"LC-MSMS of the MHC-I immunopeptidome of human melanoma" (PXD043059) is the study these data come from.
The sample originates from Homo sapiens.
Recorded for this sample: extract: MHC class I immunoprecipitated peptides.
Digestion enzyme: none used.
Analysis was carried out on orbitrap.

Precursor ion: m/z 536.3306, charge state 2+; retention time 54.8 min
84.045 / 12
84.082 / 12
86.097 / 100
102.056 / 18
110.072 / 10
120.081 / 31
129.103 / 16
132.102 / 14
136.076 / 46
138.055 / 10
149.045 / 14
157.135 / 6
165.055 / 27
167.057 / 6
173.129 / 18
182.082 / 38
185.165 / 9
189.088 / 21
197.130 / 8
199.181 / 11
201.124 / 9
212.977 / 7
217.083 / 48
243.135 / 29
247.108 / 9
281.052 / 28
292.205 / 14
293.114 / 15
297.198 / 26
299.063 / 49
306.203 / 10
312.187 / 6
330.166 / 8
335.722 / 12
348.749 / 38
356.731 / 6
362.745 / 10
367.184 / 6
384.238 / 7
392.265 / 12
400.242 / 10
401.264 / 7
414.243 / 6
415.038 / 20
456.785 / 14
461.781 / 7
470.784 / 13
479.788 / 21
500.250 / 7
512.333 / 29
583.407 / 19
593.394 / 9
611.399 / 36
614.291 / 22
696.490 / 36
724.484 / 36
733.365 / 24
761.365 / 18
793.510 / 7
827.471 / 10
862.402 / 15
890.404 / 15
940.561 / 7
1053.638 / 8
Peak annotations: 132.102 is y(1) +L, 384.238 is b(3) +RLN, 512.333 is b(4) +K, 611.399 is b(5) +V, 306.203 is b(5)^2, 724.484 is b(6) +I, 362.745 is b(6)^2, 940.561 is b(8) +SE, 470.784 is b(8)^2, 243.135 is y(2)-H2O, 330.166 is y(3)-H2O, 593.394 is b(5)-H2O, 297.198 is b(5)-H2O^2, 793.510 is b(7)-H2O, 461.781 is b(8)-H2O^2, 583.407 is a(5), 696.490 is a(6), 84.045 is imm E-H2O, 84.082 is imm K-NH3, 86.097 is imm L/I, 102.056 is imm E
Assignment: RLNKVISEL
Probability: 99%
Modifications: none; Calculated mass: 1070.6448 Da; Precursor error: +1.7 ppm; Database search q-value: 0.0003; Taxon: Homo sapiens; Order not fixed by the main ion series: R1-N3, S7-E8